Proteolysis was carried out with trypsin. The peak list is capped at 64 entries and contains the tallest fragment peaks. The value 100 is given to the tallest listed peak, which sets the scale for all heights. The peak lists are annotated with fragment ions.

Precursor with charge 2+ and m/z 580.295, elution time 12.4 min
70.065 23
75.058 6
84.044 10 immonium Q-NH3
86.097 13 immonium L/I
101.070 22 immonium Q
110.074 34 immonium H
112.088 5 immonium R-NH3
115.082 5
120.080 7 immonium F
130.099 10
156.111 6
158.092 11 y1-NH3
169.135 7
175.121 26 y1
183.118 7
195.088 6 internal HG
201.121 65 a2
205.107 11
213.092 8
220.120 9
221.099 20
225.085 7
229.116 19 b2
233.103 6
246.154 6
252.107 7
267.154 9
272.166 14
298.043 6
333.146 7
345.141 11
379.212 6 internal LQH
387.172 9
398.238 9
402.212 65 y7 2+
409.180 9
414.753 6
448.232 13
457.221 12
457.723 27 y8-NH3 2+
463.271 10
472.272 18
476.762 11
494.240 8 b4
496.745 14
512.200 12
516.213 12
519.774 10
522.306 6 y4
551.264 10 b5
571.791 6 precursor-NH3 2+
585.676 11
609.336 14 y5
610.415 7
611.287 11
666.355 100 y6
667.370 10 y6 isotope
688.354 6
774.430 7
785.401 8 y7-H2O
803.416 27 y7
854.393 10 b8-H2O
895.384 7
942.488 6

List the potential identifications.
1) DLQHGSSFLR | 99%

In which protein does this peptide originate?
L-lactate dehydrogenase (LOC411188, A0A7M7TFA8), residues 67 to 76.

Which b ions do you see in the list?
b2, b4 and b5.

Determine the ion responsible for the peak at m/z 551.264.
Assignment for m/z 551.264: b5, i.e. the first 5 residues (DLQHG), charge 1+.

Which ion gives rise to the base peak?
The signal at m/z 666.355 is annotated y6: the last 6 residues (GSSFLR), charge 1+.